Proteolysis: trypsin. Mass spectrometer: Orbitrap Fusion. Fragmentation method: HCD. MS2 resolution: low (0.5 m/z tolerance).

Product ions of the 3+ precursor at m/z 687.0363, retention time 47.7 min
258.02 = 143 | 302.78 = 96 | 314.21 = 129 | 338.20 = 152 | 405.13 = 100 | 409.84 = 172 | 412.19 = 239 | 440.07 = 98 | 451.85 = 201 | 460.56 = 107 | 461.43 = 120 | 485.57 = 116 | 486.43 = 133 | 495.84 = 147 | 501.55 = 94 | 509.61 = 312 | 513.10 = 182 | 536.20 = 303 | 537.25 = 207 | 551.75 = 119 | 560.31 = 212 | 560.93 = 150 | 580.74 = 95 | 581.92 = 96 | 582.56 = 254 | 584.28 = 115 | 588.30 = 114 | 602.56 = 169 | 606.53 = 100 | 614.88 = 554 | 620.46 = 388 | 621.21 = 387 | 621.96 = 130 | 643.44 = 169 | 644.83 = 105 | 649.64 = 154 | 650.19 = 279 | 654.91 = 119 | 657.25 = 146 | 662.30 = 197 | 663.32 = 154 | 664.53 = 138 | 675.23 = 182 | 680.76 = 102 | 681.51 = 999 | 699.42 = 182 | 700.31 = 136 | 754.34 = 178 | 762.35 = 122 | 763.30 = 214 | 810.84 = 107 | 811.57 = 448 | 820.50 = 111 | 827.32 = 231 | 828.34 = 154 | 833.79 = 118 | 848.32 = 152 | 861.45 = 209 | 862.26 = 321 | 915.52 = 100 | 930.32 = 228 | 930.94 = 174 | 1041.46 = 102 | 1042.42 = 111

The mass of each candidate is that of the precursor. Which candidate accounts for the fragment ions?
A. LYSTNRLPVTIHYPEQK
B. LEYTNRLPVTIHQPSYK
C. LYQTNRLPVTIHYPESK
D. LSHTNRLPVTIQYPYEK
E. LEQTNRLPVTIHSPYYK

Option D. Number of matched b and y ions: 6 for A, 4 for B, 6 for C, 15 for D and 2 for E.

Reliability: very strong, 99%
Annotation: {"620.46": "y15^3", "509.61": "b9^2", "536.20": "y4", "827.32": "y6", "930.32": "y15^2", "560.31": "b10^2", "861.45": "y14^2", "699.42": "y5", "828.34": "y6 iso1", "338.20": "b3", "762.35": "b13^2", "460.56": "b8^2", "810.84": "y13^2 or b14^2", "680.76": "b12^2", "1041.46": "y8"}